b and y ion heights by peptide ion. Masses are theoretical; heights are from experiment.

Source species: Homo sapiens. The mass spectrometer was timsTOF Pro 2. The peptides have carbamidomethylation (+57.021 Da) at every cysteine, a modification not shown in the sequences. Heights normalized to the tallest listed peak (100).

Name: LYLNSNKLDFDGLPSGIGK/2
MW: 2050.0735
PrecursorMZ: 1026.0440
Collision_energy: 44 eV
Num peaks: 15
277.155 95 b2
317.218 45 y3
390.239 19 b3
504.282 17 b4
558.325 84 y6
728.430 100 y8
843.457 16 y9
946.536 34 b8
990.525 34 y10
1061.563 22 b9
1208.631 62 b10
1218.636 84 y12
1460.774 17 y14
1493.763 16 b13
1661.849 45 y16

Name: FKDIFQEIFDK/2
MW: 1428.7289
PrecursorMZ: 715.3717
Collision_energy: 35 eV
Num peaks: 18
262.140 55 y2
276.171 26 b2
391.198 62 b3
409.208 35 y3
504.282 50 b4
522.292 31 y4
651.335 34 y5
651.350 17 b5
779.393 32 y6
779.409 19 b6
908.451 20 b7
926.462 100 y7
1021.535 26 b8
1039.546 36 y8
1154.573 64 y9
1168.604 28 b9
1282.668 7 y10
1283.631 14 b10

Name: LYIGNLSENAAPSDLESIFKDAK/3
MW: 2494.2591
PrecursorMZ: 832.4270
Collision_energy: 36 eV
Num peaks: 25
277.155 28 b2
390.239 14 b3
447.260 44 b4
461.272 61 y4
561.303 14 b5
608.340 53 y5
674.387 16 b6
675.351 66 y12^2
710.870 38 y13^2
746.388 76 y14^2
803.410 73 y15^2
808.456 69 y7
911.447 16 y17^2
937.499 100 y8
967.989 12 y18^2
1025.010 79 y19^2
1050.583 30 y9
1053.521 91 y20^2
1110.063 89 y21^2
1146.579 28 b11
1191.595 25 y22^2
1252.642 50 y11
1349.695 65 y12
1420.732 44 y13
1605.812 26 y15

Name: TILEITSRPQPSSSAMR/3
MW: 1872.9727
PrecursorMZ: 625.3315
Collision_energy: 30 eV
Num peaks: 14
328.223 36 b3
368.176 22 y7^2
457.266 45 b4
464.229 32 y4
480.732 22 y9^2
558.783 25 y10^2
602.299 48 y11^2
638.293 32 y6
652.822 53 y12^2
709.364 100 y13^2
735.345 36 y7
773.886 15 y14^2
830.428 88 y15^2
960.457 41 y9

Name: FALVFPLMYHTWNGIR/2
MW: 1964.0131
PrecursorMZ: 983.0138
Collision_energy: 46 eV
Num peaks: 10
332.197 89 b3
431.265 66 b4
578.334 19 b5
645.347 45 y5
675.386 23 b6
883.453 25 y7
1046.517 100 y8
1177.557 42 y9
1387.694 79 y11
1620.803 96 b13

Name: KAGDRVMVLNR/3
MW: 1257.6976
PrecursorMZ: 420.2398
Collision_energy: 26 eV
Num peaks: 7
372.188 21 b4
402.246 36 y3
444.266 37 y7^2
530.290 41 y9^2
565.809 100 y10^2
632.355 8 y5
731.423 8 y6

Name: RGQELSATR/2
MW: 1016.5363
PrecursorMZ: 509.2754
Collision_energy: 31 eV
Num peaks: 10
434.236 100 y4
471.231 65 b4
547.320 98 y5
584.315 87 b5
671.347 59 b6
676.362 78 y6
742.384 44 b7
804.421 16 y7
843.432 87 b8
861.442 62 y8

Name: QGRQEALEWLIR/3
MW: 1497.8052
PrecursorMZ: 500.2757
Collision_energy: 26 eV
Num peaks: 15
288.203 47 y2
300.148 87 b5^2
335.667 64 b6^2
401.287 71 y3
456.730 32 b8^2
470.247 59 b4
587.366 53 y4
599.290 100 b5
670.327 68 b6
685.881 64 y11^2
716.409 83 y5
829.493 14 y6
912.453 47 b8
1029.573 14 y8
1098.533 36 b9

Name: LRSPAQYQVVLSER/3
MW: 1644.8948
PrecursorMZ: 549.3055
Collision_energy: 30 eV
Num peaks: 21
263.161 33 b5^2
270.192 33 b2
304.162 17 y2
327.190 67 b6^2
357.224 36 b3
391.194 83 y3
408.722 9 b7^2
472.751 63 b8^2
497.272 57 y8^2
504.278 100 y4
525.314 100 b5
603.346 78 y5
653.373 73 b6
702.414 79 y6
736.399 54 b13^2
816.436 9 b7
830.473 47 y7
944.495 49 b8
993.536 9 y8
1043.563 20 b9
1142.632 19 b10

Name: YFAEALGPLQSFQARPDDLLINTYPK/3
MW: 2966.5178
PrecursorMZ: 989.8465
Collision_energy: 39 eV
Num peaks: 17
311.139 50 b2
382.176 10 b3
511.219 23 b4
582.256 47 b5
622.320 55 y5
695.340 100 b6
722.893 11 y12^2
752.361 27 b7
939.491 21 y16^2
961.572 50 y8
1003.521 33 y17^2
1108.589 40 y19^2
1137.100 46 y20^2
1193.642 40 y21^2
1229.160 12 y22^2
1288.678 47 y11
1329.200 11 y24^2

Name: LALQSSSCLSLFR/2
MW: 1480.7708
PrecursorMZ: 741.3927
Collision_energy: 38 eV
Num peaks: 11
298.213 47 b3
322.187 26 y2
435.271 61 y3
522.303 58 y4
635.388 22 y5
847.398 62 b8
882.450 10 y7
969.482 44 y8
1056.514 100 y9
1184.573 25 y10
1297.657 56 y11

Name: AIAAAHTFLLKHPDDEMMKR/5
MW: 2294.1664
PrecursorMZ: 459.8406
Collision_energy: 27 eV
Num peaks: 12
303.214 75 y2
434.254 47 y3
505.295 62 b10^2
511.226 87 y8^2
565.295 49 y4
579.755 47 y9^2
636.346 100 b7
700.345 55 y11^2
809.364 20 y6
924.391 16 y7
1021.444 58 y8
1158.503 13 y9

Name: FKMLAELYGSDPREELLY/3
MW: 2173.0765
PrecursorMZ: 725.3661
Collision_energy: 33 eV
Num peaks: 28
295.165 62 y2
296.170 26 b5^2
360.691 10 b6^2
407.211 75 b3
408.249 21 y3
417.233 51 b7^2
520.295 46 b4
527.276 69 b9^2
561.277 24 y9^2
591.332 11 b5
628.305 51 b11^2
666.334 27 y5
671.320 10 y11^2
720.375 10 b6
819.403 43 b14^2
833.459 61 b7
883.925 38 b15^2
884.444 23 y15^2
919.488 52 y7
940.467 100 b16^2
996.522 45 b8
997.009 77 b17^2
1034.515 10 y8
1053.544 23 b9
1121.547 10 y9
1178.569 37 y10
1255.603 48 b11
1341.632 24 y11